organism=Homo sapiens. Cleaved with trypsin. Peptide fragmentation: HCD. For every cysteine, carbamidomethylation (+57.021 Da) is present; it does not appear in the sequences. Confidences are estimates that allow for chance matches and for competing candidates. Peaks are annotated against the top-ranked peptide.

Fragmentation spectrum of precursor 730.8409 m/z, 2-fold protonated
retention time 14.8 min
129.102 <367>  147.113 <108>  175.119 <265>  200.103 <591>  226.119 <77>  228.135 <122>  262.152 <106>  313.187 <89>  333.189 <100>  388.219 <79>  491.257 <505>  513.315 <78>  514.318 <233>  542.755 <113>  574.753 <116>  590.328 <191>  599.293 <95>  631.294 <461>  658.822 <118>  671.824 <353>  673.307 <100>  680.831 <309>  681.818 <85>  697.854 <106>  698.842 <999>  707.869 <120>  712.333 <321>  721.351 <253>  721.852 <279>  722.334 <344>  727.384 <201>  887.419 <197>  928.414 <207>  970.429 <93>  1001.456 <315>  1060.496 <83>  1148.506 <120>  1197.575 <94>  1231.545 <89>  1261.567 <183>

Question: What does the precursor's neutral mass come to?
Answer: Using (m/z − 1.00728) × 2, the mass is 1459.667 Da.

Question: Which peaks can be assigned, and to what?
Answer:
ion	m/z
y1+	175.119
y3+	333.189
y5+	491.257
y6+	590.328
y7+	727.384
y8+	887.419
y9+	1001.456
y10+	1148.506
y10++	574.753
y11+	1261.567
y11++	631.294
b2+	200.103
b3+	313.187
b8+	970.429
y10-CH4SO++	542.755
y11-CH4SO+	1197.575
y11-CH4SO++	599.293
precursor-CH4SO++	698.842
precursor-NH3++	722.334

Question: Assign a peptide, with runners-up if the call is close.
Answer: AQLM[+15.9949]NCHVSAGTR, probability 99%